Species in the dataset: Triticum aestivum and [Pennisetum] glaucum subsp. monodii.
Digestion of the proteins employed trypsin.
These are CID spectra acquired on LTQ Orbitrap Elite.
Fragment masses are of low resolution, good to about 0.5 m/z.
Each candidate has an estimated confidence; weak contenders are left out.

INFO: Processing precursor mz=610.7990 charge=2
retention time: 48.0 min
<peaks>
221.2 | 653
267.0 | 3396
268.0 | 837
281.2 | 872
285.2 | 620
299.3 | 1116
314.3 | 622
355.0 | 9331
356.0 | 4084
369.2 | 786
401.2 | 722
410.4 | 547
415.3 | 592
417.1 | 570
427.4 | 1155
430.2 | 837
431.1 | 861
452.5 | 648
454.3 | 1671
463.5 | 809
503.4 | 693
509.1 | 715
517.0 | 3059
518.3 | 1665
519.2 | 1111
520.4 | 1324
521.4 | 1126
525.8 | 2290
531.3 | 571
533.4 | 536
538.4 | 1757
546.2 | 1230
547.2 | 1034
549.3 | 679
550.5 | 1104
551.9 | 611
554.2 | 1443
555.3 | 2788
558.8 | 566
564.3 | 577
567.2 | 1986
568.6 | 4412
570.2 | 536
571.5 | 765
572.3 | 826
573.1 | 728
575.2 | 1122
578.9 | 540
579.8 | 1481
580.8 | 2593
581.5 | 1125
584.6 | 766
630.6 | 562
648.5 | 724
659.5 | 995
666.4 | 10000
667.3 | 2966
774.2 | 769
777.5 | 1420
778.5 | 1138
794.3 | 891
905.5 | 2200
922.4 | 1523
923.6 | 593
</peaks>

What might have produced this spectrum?
LGQQQPDGSYK
Confidence: 99%
Next best: none

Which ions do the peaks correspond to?
- y4, 454.3
- y5++, 285.2
- y6, 666.4
- y7, 794.3
- y8, 922.4
- y9++, 525.8
- b3, 299.3
- b4, 427.4
- b5, 555.3
- y8-NH3, 905.5
- y9-H2O++, 517.0
- b3-H2O, 281.2
- b4-NH3, 410.4
- b5-NH3, 538.4
- y6 iso1, 667.3

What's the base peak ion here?
What appears at m/z 666.4 is y6, namely the last 6 residues (PDGSYK), charge 1+.

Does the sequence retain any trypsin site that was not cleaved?
Count: 0.